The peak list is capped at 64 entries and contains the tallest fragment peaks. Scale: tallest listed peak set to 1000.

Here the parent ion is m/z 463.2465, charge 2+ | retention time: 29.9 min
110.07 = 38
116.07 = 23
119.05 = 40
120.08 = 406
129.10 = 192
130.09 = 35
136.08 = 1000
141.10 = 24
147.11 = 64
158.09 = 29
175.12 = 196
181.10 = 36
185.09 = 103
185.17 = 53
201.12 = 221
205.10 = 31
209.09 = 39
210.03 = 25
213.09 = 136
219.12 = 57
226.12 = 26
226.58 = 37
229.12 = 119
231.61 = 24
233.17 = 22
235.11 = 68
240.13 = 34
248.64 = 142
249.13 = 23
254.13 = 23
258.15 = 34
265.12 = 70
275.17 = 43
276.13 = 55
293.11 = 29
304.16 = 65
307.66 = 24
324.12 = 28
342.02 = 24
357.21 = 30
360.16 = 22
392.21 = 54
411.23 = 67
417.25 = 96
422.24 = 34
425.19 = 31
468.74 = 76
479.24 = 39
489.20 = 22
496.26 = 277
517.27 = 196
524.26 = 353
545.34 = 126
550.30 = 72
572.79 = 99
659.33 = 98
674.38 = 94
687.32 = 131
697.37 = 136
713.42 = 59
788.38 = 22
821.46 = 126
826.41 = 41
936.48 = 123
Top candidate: VEFGAFQK
Confidence: 95%
Mods: none | Elemental formula: C44H64N10O12 | Precursor error: +8.6 ppm | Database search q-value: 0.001 | Protein match: Photosystem II CP47 reaction center protein (psbB, P56777) | Location: 490-497 | Observed mass: 924.478 Da
Peak annotations: 120.08: Imm-F, 129.10: y1-H2O+, 130.09: y1-NH3+, 147.11: y1+, 201.12: a2+, 229.12: b2+, 258.15: y2-NH3+, 275.17: y2+, 422.24: y3+, 550.30: y5+, 697.37: y6+, 826.41: y7+

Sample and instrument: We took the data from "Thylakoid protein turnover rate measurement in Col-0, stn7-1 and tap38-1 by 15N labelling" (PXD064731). The sample was sourced from Arabidopsis thaliana. Protease used: trypsin. The measurements used Orbitrap Exploris 240 as the mass spectrometer and HCD for fragmentation.